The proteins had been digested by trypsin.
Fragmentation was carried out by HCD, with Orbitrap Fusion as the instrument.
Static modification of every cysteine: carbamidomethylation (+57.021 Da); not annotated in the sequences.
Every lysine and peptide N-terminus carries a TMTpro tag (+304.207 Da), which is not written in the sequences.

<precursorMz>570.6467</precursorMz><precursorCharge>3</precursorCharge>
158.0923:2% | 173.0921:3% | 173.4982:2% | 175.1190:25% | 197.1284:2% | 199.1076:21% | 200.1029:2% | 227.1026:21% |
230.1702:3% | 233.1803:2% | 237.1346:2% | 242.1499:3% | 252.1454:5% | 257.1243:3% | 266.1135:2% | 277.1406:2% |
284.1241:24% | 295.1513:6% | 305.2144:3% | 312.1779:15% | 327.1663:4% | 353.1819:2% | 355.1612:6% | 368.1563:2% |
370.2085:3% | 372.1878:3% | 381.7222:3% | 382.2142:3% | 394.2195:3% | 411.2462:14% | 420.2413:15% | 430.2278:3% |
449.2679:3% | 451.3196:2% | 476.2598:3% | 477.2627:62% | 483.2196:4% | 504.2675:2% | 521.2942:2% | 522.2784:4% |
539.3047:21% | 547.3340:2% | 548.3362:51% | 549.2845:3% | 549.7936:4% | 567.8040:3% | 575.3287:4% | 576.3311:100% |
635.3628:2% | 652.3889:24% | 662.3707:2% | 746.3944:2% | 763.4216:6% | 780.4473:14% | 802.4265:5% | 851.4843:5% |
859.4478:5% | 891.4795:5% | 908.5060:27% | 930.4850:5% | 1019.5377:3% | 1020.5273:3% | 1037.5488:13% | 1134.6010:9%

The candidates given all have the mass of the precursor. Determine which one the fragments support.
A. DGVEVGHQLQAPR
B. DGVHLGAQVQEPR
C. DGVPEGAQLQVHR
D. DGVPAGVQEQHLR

Best fit: C
For the b and y ions, the match counts are 6 for A, 6 for B, 17 for C and 7 for D.

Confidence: confident, 99%
Interpreted peaks:
mz,ion
158.0923,y1-NH3
175.1190,y1
197.1284,int(VP)
199.1076,int(PE-CO)
200.1029,int(AQ)
227.1026,int(PE)
237.1346,int(VH)
242.1499,int(QL)
257.1243,int(GAQ)
266.1135,int(PEG-H2O)
284.1241,int(PEG)
295.1513,y2-NH3
305.2144,tag ion
312.1779,y2
355.1612,int(PEGA)
370.2085,int(QLQ)
382.2142,y6-NH3 2+
394.2195,y3-NH3
411.2462,y3
420.2413,b1
449.2679,a2
477.2627,b2
483.2196,int(PEGAQ)
521.2942,y4-H2O
522.2784,y4-NH3
539.3047,y4
548.3362,a3
567.8040,y10 2+
576.3311,b3
635.3628,y5-NH3
652.3889,y5
763.4216,y6-NH3
780.4473,y6
802.4265,b5
851.4843,y7
859.4478,b6
891.4795,y8-NH3
908.5060,y8
930.4850,b7
1019.5377,y9-H2O
1020.5273,y9-NH3
1037.5488,y9
1134.6010,y10